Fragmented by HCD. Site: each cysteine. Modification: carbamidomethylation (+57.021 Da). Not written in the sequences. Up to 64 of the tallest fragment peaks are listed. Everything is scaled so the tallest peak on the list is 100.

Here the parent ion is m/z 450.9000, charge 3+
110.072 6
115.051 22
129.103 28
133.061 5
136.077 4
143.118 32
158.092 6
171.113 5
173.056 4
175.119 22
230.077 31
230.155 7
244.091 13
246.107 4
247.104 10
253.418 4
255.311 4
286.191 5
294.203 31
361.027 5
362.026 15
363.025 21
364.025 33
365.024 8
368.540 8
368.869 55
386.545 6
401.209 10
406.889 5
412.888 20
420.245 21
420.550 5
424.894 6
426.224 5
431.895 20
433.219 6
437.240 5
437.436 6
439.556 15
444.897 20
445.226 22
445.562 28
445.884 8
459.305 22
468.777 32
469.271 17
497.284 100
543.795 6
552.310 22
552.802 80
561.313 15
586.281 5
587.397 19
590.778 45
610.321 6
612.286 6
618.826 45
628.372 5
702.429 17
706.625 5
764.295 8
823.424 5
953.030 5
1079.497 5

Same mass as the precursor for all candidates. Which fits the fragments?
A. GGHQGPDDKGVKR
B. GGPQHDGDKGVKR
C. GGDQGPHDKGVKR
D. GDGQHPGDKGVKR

C (GGDQGPHDKGVKR).

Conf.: confident, 99%
Fragment annotation: 110.072 H immonium, 115.051 b2+, 158.092 y1-NH3+, 173.056 internal GD, 175.119 y1+, 230.077 b3+, 230.155 y4++, 244.091 internal DQ, 286.191 y2-NH3+, 294.203 y5++, 412.888 y11+++, 420.245 y7++, 431.895 y12+++, 444.897 precursor-H2O+++, 445.226 precursor-NH3+++, 445.562 precursor-NH3+++ isotope, 459.305 y4+, 468.777 y8++, 497.284 y9++, 552.310 y10-H2O++, 552.802 y10-NH3++, 561.313 y10++, 587.397 y5+, 610.321 y11-NH3++, 618.826 y11++, 702.429 y6+, 764.295 b8+